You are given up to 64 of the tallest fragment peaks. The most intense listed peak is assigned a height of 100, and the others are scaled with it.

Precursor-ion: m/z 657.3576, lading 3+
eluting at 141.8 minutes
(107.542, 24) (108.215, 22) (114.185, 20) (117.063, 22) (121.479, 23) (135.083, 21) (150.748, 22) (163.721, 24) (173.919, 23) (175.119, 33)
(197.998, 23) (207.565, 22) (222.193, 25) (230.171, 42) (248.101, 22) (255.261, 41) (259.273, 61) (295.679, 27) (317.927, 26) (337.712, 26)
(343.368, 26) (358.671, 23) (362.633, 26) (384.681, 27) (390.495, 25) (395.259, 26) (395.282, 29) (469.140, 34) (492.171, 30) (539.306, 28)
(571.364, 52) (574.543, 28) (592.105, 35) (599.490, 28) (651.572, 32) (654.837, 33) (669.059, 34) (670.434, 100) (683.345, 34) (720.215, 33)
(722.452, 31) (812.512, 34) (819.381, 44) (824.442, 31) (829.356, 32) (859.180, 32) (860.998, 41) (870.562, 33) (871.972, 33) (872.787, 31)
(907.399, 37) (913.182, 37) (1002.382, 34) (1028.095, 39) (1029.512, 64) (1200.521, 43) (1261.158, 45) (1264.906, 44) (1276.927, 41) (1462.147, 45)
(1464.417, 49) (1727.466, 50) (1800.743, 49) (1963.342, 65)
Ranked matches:
- [TMT6plex]-EVLVAAEPIQC[Carbamidomethyl]QLDR, 0.90
Chemical formula: C82[13C]4H145N22[15N]O27S
Monoisotopic mass: 1969.0506 Da
Intensity explained: 17%
Protein match: UBX domain-containing protein 6 (MGAL_10B034910, A0A8B6DL26)
Observed mass: 1969.051 Da
Peak assignments:
* 175.119 = y1+
* 230.171 = cleaved tag
* 571.364 = b3+
* 670.434 = b4+
* 812.512 = b6+
* 819.381 = y6+
* 1029.512 = y8+

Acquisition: Sample source (organism): Mytilus galloprovincialis. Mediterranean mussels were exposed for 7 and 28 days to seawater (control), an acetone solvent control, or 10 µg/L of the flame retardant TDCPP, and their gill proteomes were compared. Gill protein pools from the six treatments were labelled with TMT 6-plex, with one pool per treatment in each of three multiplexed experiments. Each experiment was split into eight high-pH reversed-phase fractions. Recorded for this sample: run type: fraction series; material: gills; mixed conditions: control, solvent control (acetone) and TDCPP 10 µg/L at 7 and 28 days; extract: high pH reversed-phase peptide fraction; fraction: fraction 3. Proteolysis: trypsin. The spectra were recorded on LTQ Orbitrap Elite.